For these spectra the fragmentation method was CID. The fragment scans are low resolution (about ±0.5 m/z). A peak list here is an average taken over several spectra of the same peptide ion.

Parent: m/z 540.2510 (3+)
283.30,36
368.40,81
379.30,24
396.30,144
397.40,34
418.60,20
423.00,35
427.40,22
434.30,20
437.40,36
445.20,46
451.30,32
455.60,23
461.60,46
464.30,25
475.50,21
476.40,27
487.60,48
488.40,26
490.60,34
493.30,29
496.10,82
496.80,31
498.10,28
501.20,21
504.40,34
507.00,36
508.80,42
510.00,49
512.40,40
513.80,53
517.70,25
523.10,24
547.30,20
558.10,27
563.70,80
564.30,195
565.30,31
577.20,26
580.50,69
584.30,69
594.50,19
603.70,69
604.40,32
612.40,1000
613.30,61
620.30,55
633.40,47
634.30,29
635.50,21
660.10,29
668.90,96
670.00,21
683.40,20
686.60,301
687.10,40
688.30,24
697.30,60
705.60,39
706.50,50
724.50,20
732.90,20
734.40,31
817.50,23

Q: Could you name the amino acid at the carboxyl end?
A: Residue: arginine (R).

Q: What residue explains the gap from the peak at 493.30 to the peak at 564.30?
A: Peak-to-peak difference 71.00; matches alanine (A), residue mass 71.04.

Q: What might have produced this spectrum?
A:
  GPQLPAPNM(ox)LM(ox)M(ox)DR	0.99

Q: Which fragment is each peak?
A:
mz,ion
584.30,y4+
697.30,y5+
563.70,y9++
612.40,y10++
668.90,y11++
396.30,b4+
493.30,b5+
564.30,b6+
368.40,a4+
397.40,b4+ isotope
565.30,b6+ isotope